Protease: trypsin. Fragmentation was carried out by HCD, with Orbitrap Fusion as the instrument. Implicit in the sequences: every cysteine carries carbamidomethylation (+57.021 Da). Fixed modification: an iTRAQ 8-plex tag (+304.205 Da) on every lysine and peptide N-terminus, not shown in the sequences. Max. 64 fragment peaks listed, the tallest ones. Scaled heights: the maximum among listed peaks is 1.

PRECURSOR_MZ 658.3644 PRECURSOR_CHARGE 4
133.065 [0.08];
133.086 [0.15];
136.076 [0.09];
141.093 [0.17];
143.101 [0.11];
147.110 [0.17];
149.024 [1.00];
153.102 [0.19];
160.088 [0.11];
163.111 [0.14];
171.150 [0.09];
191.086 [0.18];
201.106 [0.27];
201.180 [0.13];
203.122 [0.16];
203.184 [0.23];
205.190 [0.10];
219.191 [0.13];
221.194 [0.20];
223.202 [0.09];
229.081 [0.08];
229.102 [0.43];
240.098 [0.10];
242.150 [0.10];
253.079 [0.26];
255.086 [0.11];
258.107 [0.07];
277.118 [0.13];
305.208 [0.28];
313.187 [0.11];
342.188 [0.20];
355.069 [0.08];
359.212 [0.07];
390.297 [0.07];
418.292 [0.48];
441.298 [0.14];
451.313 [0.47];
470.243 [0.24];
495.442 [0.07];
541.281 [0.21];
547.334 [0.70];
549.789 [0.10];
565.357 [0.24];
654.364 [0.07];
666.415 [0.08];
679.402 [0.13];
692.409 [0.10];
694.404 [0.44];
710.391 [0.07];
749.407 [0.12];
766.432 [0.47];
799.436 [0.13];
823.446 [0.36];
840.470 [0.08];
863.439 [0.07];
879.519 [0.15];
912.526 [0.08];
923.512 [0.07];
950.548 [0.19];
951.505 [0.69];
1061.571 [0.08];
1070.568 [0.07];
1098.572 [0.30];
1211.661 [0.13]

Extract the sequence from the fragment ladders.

With a charge of 4+, the precursor at m/z 658.3644 amounts to 2629.428 Da as a neutral molecule.

y series, C-terminal residue first, counted from water plus a proton (19.018):
y1 451.313: +432.295 = K(+304.21)
y2 565.357: +114.044 = N
y3 679.402: +114.045 = N
y4 766.432: +87.030 = S
y5 879.519: +113.087 = L/I
y6 950.548: +71.029 = A
Delta (MH+ - last y): 1679.89 = a gap, left open

From the N-terminus, the b series, with one proton (1.007) as its origin:
b1 418.292: +417.285 = L/I with the terminal +304.21
b2 547.334: +129.042 = E
b3 694.404: +147.070 = F
b4 823.446: +129.042 = E
b5 951.505: +128.059 = Q
b6 1098.572: +147.067 = F
b7 1211.661: +113.089 = L/I

From b 1211.661, y 950.548 and the neutral mass: 469.23 = a gap, left open

That gives LEFEQFL[469.23]ALSNNK; these steps do not settle the rest. Mass does not tell L from I, so L stands for either.

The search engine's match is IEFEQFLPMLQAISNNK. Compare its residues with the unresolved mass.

469.23: PMLQ, 469.236 by calculation
Total: 2629.440 Da calculated, 2629.428 Da from the precursor.

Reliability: high
Matched peaks:
240.098	internal-EQ-H2O
242.150	internal-LQ
258.107	internal-EQ
277.118	internal-EF
313.187	internal-LQA
390.297	a1
418.292	b1
451.313	y1
470.243	internal-PMLQ
541.281	internal-PMLQA
547.334	b2
565.357	y2
654.364	internal-PMLQAI
666.415	a3
679.402	y3
694.404	b3
710.391	y10++
749.407	y4-NH3
766.432	y4
823.446	b4
840.470	y12++
879.519	y5
923.512	a5
950.548	y6
951.505	b5
1061.571	y7-NH3
1098.572	b6
1211.661	b7